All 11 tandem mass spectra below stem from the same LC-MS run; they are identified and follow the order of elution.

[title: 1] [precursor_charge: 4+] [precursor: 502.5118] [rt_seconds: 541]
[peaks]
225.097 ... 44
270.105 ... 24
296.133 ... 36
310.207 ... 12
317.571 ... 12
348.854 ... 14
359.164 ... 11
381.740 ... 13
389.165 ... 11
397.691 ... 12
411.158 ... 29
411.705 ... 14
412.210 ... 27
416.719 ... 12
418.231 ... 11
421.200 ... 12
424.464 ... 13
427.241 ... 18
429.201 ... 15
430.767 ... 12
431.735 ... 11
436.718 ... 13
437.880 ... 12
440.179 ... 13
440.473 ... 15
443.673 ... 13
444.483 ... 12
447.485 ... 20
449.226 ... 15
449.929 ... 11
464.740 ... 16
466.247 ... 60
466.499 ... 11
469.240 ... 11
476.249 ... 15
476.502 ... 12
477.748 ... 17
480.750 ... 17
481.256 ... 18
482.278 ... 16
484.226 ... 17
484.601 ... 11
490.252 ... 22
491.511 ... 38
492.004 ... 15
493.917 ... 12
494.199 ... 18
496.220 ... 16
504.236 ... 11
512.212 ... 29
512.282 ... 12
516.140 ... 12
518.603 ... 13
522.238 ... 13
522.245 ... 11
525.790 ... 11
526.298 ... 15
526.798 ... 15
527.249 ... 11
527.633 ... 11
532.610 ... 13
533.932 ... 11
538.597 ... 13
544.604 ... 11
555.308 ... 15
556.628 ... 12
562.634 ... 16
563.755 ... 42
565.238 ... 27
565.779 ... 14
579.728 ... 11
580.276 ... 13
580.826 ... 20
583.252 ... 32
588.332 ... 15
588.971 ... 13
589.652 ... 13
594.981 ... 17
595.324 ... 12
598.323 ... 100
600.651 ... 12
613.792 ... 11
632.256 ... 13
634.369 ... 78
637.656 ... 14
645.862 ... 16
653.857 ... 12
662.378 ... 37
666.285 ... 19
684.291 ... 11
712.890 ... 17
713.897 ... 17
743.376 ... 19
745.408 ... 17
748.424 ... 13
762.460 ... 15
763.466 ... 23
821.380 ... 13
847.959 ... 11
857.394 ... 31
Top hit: SHADTATKSGSTTKNRFVV
Probability correct: 0.99
Error: -0.0 ppm
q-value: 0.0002
Protein: Eukaryotic translation initiation factor 4E (Eif4e, P63073)
Order not fixed by the main ion series: S9-G10, N15-V19
Assigned peaks: y5 = 634.369, y6 = 762.460, y6^2+ = 381.740, y9^2+ = 526.298, y11^2+ = 598.323, y12^2+ = 662.378, y13^2+ = 712.890, y14^2+ = 748.424, y17^3+ = 594.981, y18^4+ = 480.750, b2 = 225.097, b3 = 296.133, b4 = 411.158, b5 = 512.212, b6 = 583.252, b7 = 684.291, b11^2+ = 522.245, y12-NH3^2+ = 653.857, b5-H2O = 494.199, b6-H2O = 565.238, b7-H2O = 666.285, b8-H2O^2+ = 397.691, b12-H2O^2+ = 563.755, int DTAT = 389.165, int STTK = 418.231, y9^2+ M+1 = 526.798

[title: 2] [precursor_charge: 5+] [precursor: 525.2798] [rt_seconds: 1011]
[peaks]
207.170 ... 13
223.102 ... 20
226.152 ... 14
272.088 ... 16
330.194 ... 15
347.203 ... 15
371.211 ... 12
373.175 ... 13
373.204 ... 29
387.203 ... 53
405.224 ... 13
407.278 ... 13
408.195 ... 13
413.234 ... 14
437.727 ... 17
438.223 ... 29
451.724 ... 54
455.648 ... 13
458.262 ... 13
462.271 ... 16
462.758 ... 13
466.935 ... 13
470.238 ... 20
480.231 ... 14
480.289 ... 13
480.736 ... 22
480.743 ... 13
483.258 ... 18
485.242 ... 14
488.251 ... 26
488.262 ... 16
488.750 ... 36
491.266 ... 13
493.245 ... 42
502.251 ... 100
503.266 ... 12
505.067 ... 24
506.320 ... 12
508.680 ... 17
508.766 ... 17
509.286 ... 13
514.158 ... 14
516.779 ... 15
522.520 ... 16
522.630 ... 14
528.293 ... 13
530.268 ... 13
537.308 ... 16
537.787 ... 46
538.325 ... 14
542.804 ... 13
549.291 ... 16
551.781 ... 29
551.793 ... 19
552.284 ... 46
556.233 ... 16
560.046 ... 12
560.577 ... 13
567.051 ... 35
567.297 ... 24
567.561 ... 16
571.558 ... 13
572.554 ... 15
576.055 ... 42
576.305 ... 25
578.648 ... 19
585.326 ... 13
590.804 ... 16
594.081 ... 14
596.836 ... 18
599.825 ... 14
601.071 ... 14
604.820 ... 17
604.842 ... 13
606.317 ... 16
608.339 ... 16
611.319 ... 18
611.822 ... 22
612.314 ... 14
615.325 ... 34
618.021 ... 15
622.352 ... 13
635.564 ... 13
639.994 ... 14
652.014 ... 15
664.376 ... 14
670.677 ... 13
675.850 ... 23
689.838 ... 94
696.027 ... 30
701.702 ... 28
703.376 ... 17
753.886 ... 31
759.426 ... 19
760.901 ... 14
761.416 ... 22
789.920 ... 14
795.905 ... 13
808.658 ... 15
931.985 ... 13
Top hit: SRNRTGTETVFEKPKEGPAKSVFG
Probability correct: 0.90
Error: +2.5 ppm
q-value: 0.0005
Protein: Musculoskeletal embryonic nuclear protein 1 (Mustn1, Q99JI1)
Order not fixed by the main ion series: S1-T5, G6-T7, F11-E12, P14-G17, K20-G24
Assigned peaks: y5 = 537.308, y6 = 608.339, y14^2+ = 760.901, b5 = 615.325, b7^2+ = 387.203, b8^2+ = 451.724, b9^2+ = 502.251, b10^2+ = 551.781, b12^2+ = 689.838, b13^2+ = 753.886, b17^3+ = 639.994, b19^3+ = 696.027, b9-H2O^2+ = 493.245, int KSVF = 462.271

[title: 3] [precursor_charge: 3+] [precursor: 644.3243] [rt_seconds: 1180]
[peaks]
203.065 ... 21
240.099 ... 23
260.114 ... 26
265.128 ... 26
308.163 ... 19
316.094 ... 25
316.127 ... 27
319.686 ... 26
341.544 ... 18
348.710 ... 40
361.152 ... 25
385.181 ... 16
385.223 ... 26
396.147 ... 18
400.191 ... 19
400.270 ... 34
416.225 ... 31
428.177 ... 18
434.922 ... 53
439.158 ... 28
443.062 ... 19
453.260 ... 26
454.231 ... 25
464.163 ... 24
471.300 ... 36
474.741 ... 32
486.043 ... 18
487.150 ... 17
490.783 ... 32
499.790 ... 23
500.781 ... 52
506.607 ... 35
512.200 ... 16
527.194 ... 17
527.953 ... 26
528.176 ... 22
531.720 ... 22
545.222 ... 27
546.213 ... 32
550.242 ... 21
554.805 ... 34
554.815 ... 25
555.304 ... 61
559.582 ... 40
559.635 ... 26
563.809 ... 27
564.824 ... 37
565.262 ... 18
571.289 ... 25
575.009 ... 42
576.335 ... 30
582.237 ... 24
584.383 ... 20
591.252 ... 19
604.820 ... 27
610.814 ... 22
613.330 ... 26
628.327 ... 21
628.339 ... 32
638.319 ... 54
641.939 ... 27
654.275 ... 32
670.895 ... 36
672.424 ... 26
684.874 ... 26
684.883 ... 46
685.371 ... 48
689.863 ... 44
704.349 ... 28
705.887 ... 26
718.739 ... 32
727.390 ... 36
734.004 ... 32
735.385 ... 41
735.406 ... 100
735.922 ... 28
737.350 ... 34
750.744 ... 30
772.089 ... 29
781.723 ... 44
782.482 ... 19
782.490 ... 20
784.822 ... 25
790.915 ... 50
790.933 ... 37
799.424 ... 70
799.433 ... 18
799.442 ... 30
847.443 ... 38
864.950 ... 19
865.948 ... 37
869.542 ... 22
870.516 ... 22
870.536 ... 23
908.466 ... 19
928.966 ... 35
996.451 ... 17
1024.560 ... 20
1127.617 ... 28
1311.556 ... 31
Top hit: SDMQTIEQESPTLAKPR
Probability correct: 0.99
Error: +2.3 ppm
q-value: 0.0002
Protein: ADP-ribosylation factor GTPase-activating protein 3 (Arfgap3, Q9D8S3)
Order not fixed by the main ion series: S1-D2, E9-S10, P11-T12, K15-R17
Assigned peaks: y3 = 400.270, y4 = 471.300, y5 = 584.383, y7 = 782.490, y9^2+ = 499.790, y10^2+ = 563.809, y11^2+ = 628.339, y12^2+ = 684.874, y13^2+ = 735.406, y14^2+ = 799.433, y15^2+ = 864.950, b2 = 203.065, y9-H2O^2+ = 490.783, y10-H2O^2+ = 554.805, y10-NH3^2+ = 555.304, y14-NH3^2+ = 790.915, b3-H2O = 316.094, precursor-H2O^3+ = 638.319, int MQT = 361.152

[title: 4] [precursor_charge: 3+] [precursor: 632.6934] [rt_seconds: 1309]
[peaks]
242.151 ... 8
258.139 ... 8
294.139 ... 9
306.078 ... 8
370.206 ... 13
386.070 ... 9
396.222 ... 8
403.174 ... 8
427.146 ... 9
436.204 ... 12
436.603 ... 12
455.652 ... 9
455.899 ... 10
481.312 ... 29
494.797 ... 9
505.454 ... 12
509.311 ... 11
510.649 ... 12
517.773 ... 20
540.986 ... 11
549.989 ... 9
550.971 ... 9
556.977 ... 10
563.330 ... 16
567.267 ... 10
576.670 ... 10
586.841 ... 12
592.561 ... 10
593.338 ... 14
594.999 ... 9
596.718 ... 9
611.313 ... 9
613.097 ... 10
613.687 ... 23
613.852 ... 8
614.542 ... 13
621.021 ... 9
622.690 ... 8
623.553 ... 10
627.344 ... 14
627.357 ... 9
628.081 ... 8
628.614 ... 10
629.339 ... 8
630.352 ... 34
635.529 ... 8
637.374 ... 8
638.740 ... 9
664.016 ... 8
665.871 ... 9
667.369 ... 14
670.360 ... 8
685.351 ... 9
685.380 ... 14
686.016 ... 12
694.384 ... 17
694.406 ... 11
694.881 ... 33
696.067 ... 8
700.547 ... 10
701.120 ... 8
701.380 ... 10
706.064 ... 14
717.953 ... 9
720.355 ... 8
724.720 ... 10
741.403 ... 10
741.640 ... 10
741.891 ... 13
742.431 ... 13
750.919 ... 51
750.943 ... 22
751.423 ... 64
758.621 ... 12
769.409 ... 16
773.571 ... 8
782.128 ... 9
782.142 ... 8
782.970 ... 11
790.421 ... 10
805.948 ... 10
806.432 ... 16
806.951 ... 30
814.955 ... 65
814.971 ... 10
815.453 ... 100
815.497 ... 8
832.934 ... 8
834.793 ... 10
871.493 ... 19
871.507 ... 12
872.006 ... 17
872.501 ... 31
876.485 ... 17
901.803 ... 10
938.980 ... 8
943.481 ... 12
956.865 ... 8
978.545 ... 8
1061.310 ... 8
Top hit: GPIQLQSPSKEKRSLDL
Probability correct: 0.90
Error: +5.7 ppm
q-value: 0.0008
Protein: Scavenger receptor cysteine-rich domain-containing protein DMBT1 (Dmbt1, Q60997)
Order not fixed by the main ion series: P8-S9, K10-L17
Assigned peaks: y8^2+ = 494.797, y10^2+ = 586.841, y11^2+ = 630.352, y12^2+ = 694.384, y13^2+ = 750.919, y14^2+ = 814.955, y15^2+ = 871.493, y16^3+ = 613.687, b4 = 396.222, b5 = 509.311, b6 = 637.374, y12-H2O^2+ = 685.380, y14-H2O^2+ = 805.948, y14-NH3^2+ = 806.432, a5 = 481.312, y13^2+ M+1 = 751.423, y14^2+ M+1 = 815.453

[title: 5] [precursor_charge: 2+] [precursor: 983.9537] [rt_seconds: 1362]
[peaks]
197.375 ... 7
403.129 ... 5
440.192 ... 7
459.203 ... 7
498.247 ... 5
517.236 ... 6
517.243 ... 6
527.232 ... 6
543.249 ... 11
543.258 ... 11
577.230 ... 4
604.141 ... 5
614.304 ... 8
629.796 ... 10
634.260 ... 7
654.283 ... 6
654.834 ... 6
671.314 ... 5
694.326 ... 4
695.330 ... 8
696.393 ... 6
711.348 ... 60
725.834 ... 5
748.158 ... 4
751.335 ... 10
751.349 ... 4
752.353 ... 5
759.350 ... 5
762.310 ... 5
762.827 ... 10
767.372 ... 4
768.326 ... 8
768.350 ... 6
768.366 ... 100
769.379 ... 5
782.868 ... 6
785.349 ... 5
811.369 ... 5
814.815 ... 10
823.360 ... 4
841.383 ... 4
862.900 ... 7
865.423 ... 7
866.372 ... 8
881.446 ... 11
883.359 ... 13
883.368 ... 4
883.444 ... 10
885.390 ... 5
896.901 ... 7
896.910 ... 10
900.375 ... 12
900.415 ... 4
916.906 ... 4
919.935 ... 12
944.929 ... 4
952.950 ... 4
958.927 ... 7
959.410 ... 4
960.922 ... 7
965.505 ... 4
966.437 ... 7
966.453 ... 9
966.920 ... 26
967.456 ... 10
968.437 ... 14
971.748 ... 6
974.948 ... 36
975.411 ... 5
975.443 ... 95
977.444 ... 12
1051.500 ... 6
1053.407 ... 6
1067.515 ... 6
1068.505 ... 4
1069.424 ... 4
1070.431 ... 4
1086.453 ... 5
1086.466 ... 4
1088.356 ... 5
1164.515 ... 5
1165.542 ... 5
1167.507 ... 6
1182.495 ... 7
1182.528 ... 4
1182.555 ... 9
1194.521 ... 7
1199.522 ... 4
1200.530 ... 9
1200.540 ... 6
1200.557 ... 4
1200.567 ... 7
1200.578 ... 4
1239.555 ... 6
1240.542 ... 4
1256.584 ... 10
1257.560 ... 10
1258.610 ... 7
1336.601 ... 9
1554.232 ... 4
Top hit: QNGKDQNDWIGPPNNNGV
Probability correct: 0.99
Error: -0.0 ppm
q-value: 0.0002
Order not fixed by the main ion series: G3-D5, G17-V18
Assigned peaks: y5 = 517.236, y7 = 711.348, y8 = 768.366, y9 = 881.446, y10 = 1067.515, y11 = 1182.555, y16^2+ = 862.900, y17^2+ = 919.935, b5 = 543.249, b6 = 671.314, b7 = 785.349, b8 = 900.375, b9 = 1086.466, b10 = 1199.522, b11 = 1256.584, b13^2+ = 725.834, b14^2+ = 782.868, b16^2+ = 896.901, y7-NH3 = 694.326, y8-NH3 = 751.335, y11-NH3 = 1165.542, b6-NH3 = 654.283, b7-NH3 = 768.326, b8-NH3 = 883.359, b9-NH3 = 1069.424, b10-NH3 = 1182.528, b11-NH3 = 1239.555, b12-NH3 = 1336.601, b17-NH3^2+ = 916.906, precursor-H2O^2+ = 974.948, precursor-NH3^2+ = 975.443, int PNNN = 440.192, b9-NH3 M+1 = 1070.431

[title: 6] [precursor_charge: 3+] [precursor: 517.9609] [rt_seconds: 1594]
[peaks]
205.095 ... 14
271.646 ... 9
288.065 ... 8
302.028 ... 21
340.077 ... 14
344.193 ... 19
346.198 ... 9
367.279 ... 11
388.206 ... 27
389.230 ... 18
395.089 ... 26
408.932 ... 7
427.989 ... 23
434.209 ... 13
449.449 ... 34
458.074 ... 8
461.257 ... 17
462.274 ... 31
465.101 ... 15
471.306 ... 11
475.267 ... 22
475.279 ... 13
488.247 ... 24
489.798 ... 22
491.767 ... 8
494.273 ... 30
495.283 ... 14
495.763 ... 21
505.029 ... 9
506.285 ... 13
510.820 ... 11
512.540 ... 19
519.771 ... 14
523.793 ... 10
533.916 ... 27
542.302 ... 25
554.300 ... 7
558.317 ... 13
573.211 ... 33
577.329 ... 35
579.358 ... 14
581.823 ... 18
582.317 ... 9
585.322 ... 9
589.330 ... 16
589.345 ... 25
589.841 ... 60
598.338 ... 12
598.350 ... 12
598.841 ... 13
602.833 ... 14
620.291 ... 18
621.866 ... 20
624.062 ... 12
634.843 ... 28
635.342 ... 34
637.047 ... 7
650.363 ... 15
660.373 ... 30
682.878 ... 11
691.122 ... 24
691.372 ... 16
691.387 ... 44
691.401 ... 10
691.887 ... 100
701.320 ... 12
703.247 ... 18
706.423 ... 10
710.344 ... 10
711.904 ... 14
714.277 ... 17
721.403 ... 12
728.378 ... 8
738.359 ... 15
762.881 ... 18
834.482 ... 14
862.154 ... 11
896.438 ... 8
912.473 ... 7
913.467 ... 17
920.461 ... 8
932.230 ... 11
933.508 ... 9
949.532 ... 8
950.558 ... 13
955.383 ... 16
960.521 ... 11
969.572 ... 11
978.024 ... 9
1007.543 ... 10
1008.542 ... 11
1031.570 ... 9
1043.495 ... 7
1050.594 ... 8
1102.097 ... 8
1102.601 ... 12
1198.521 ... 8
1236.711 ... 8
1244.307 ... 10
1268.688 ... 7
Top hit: AVLDKLHNLNTKW
Probability correct: 0.90
Error: +2.5 ppm
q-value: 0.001
Order not fixed by the main ion series: A1-V2, K5-L6, N8-K12
Assigned peaks: y1 = 205.095, y6^2+ = 388.206, y7 = 912.473, y9^2+ = 577.329, y10 = 1268.688, y10^2+ = 634.843, y11^2+ = 691.387, y11^3+ = 461.257, b7^2+ = 389.230, y8-H2O = 1007.543, y8-NH3 = 1008.542, y11-NH3^2+ = 682.878, y10^2+ M+1 = 635.342

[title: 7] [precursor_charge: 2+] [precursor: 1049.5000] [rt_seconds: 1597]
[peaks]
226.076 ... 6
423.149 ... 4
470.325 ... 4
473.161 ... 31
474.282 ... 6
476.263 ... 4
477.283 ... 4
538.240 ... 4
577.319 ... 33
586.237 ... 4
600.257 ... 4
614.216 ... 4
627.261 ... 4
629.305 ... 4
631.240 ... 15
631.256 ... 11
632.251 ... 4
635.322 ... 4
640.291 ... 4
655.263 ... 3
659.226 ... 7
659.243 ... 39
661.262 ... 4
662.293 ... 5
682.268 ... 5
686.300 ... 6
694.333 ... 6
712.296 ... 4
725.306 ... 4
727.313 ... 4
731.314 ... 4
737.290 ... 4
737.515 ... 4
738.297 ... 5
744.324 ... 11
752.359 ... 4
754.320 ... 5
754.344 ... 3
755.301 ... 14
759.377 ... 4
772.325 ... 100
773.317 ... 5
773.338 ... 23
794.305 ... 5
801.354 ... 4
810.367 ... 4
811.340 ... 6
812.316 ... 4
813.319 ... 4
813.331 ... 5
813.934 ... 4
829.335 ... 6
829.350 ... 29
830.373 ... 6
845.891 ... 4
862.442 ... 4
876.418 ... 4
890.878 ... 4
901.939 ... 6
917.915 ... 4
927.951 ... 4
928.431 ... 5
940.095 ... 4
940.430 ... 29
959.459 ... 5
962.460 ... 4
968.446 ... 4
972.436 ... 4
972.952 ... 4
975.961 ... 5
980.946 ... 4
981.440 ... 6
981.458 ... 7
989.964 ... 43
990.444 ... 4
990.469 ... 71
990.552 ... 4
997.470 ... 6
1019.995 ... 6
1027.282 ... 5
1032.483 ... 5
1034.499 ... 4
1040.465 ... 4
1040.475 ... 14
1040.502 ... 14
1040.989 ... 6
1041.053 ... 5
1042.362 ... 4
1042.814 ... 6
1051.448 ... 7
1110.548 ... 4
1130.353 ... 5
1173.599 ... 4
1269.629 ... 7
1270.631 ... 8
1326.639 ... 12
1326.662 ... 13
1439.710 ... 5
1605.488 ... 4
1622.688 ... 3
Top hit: DQNDWIGPPNNNGVTKEVT
Probability correct: 0.99
Error: +4.4 ppm
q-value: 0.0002
Order not fixed by the main ion series: D1-Q2, N3-D4, P8-V14, K16-E17
Assigned peaks: y4 = 476.263, y5 = 577.319, y12 = 1269.629, y12^2+ = 635.322, y13 = 1326.662, y17^2+ = 927.951, b4 = 473.161, b5 = 659.243, b6 = 772.325, b7 = 829.350, b17^2+ = 940.430, b18^2+ = 989.964, b6-H2O = 754.320, b6-NH3 = 755.301, b7-H2O = 811.340, b7-NH3 = 812.316, b18-H2O^2+ = 980.946, b18-NH3^2+ = 981.458, a6 = 744.324, a7 = 801.354, precursor-H2O^2+ = 1040.502, precursor-NH3^2+ = 1040.989, b7-NH3 M+1 = 813.319, b18-H2O^2+ M+1 = 981.440, b18^2+ M+1 = 990.469, y12 M+1 = 1270.631

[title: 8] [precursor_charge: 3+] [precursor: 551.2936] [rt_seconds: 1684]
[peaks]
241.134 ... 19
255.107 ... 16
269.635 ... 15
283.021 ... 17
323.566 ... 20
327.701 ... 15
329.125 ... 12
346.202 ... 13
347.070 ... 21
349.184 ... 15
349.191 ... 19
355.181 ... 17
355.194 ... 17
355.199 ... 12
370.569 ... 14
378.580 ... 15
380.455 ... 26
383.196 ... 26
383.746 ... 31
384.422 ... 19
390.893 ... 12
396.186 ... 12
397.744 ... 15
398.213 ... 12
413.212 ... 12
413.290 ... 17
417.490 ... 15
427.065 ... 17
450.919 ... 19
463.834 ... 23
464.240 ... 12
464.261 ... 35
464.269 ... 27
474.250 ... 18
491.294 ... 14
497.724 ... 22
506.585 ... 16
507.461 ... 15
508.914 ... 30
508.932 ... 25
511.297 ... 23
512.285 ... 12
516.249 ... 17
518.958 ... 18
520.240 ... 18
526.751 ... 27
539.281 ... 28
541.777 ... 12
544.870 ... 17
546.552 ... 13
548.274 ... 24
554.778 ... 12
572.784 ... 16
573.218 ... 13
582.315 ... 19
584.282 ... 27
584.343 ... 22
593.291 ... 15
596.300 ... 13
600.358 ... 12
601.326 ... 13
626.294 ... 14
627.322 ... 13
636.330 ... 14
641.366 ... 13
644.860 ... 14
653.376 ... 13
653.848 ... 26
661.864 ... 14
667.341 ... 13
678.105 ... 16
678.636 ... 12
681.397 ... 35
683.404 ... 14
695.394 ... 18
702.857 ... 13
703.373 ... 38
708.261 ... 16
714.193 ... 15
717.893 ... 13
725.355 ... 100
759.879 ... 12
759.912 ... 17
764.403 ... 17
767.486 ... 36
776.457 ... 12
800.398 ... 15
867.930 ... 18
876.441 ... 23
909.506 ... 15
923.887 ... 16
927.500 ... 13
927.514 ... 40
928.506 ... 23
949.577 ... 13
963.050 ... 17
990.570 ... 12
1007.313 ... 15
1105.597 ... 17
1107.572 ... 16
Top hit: AAKHMWPGDIKAVLD
Probability correct: 0.90
Error: +2.3 ppm
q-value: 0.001
Order not fixed by the main ion series: A1-M5, P7-D9, I10-A12
Assigned peaks: y3 = 346.202, y9 = 927.514, y9^2+ = 464.261, b5 = 539.281, b6 = 725.355, b9^2+ = 497.724, b12^2+ = 653.848, b13^2+ = 703.373, b14^2+ = 759.912, y9-H2O = 909.506

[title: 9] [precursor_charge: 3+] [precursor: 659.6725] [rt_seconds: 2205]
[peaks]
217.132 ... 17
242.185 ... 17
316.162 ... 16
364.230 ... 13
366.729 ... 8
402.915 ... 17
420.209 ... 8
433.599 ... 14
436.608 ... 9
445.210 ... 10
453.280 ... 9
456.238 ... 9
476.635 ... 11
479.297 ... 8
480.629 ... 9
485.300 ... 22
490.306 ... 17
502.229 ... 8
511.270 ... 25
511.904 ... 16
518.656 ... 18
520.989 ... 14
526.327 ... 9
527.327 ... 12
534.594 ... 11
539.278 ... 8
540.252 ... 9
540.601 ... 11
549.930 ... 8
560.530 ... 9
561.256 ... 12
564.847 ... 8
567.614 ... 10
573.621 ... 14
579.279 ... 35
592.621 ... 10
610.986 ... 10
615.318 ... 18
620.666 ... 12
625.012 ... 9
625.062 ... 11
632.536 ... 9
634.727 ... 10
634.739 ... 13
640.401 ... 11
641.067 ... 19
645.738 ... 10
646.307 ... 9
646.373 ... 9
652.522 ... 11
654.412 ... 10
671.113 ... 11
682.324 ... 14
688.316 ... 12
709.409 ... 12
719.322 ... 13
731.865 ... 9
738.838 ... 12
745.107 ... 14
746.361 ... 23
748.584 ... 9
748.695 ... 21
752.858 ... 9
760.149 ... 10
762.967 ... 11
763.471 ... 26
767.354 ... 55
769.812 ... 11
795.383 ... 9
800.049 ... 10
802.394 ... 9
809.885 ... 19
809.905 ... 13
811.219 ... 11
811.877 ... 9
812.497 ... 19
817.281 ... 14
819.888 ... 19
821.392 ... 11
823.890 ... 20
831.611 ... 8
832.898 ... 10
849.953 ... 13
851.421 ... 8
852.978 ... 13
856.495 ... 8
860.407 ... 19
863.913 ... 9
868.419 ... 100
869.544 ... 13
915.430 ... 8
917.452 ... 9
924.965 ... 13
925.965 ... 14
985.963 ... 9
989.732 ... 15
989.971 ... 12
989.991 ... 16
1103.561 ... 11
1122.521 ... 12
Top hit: KLPFAEGLYHFYHNGLA
Probability correct: 0.99
Error: +0.6 ppm
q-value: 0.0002
Protein: Neuroendocrine convertase 2 (Pcsk2, P21661)
Order not fixed by the main ion series: A5-E6, G7-L8, Y9-H10, F11-Y12, N14-A17
Assigned peaks: y5 = 511.270, y7 = 821.392, y9^2+ = 561.256, y11^2+ = 646.307, y13^2+ = 746.361, y14^2+ = 819.888, y15^2+ = 868.419, y15^3+ = 579.279, y16^2+ = 924.965, b2 = 242.185, b8 = 856.495, b13^2+ = 802.394

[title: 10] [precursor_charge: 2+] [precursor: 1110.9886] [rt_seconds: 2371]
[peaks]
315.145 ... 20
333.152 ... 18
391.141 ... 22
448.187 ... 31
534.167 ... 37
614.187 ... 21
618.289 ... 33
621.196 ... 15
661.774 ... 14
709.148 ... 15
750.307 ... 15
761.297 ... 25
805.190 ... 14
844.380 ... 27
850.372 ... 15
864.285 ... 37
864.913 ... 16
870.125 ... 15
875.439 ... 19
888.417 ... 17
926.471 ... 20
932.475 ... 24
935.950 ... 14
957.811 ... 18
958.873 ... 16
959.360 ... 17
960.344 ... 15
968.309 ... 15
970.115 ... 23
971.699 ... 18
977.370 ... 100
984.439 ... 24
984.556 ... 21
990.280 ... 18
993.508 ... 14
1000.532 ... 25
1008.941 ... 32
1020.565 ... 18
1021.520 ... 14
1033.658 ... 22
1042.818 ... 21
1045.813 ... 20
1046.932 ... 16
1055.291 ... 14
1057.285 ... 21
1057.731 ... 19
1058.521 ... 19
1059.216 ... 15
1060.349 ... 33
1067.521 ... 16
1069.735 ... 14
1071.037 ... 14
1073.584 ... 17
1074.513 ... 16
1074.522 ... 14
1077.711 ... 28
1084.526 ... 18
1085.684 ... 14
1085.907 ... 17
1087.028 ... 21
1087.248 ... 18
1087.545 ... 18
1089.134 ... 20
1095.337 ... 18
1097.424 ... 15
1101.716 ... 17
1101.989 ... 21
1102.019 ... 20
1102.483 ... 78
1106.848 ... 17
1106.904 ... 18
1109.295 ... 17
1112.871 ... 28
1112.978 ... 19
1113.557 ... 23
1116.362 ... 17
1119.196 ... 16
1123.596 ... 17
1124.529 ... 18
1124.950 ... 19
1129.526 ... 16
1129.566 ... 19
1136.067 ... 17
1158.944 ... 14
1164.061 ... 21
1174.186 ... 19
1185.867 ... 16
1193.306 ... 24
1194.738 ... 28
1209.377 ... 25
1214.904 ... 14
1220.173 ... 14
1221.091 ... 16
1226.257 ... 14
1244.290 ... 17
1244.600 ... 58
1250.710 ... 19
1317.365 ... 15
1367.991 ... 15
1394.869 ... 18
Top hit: TDDSDSENLPFRPEGLDQW
Probability correct: 0.99
Error: +0.9 ppm
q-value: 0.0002
Protein: Peptide YY (Pyy, Q9EPS2)
Order not fixed by the main ion series: T1-D5, E7-N8, P10-R12, P13-E14, G15-L16
Assigned peaks: y2 = 333.152, y3 = 448.187, y5 = 618.289, y7 = 844.380, y10 = 1244.600, b5 = 534.167, b6 = 621.196, b8 = 864.285, b9 = 977.370, b18^2+ = 1008.941, y2-H2O = 315.145, y9-H2O = 1129.526, b9-H2O = 959.360, b9-NH3 = 960.344, precursor-H2O^2+ = 1101.989, precursor-NH3^2+ = 1102.483

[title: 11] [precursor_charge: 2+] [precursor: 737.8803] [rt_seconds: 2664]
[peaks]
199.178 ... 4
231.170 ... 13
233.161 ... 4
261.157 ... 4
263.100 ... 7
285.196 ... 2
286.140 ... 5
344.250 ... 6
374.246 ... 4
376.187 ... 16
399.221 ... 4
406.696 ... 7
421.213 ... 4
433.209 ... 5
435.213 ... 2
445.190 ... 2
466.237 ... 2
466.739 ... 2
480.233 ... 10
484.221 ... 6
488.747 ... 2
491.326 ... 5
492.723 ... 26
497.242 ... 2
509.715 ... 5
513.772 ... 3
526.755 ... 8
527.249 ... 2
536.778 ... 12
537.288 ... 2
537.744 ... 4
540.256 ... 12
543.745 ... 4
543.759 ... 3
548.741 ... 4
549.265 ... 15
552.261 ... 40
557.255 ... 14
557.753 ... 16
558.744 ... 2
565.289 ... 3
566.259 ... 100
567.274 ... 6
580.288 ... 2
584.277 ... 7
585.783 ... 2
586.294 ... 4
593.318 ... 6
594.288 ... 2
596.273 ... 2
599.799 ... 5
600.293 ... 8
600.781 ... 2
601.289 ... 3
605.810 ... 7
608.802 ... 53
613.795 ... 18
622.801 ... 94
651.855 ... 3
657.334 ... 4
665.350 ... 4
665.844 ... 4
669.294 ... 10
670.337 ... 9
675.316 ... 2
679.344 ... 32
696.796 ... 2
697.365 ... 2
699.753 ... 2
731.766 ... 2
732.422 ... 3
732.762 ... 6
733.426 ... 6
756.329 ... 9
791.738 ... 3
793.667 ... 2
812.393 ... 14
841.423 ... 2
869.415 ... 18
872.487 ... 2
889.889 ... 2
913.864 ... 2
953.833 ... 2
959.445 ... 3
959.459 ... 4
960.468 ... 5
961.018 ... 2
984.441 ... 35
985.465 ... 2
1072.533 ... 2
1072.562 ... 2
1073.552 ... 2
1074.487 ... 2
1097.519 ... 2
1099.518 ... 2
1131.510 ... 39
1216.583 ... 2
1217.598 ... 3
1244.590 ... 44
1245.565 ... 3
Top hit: GDPNRESLDFLLV
Probability correct: 0.99
Error: -0.2 ppm
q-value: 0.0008
Protein: Islet amyloid polypeptide (Iapp, P12968)
Order not fixed by the main ion series: G1-D2, P3-R5
Assigned peaks: y2 = 231.170, y3 = 344.250, y4 = 491.326, y11^2+ = 651.855, b5 = 540.256, b6 = 669.294, b7 = 756.329, b8 = 869.415, b8^2+ = 435.213, b9 = 984.441, b9^2+ = 492.723, b10 = 1131.510, b10^2+ = 566.259, b11 = 1244.590, b11^2+ = 622.801, b12^2+ = 679.344, b10-H2O^2+ = 557.255, b10-NH3^2+ = 557.753, b11-H2O^2+ = 613.795, b12-H2O^2+ = 670.337, a8 = 841.423, int FLL = 374.246, int LDF = 376.187, int PNRES = 584.277, int PNRESL = 697.365

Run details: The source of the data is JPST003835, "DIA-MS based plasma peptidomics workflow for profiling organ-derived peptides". The origin of the sample is Mus musculus. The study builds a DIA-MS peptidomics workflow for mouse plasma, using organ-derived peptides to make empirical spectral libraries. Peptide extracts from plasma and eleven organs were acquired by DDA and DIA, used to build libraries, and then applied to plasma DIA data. Sample conditions: material: pancreas; extract: endogenous peptide extract. These are peptides measured without any protease digest. MS used: timsTOF HT.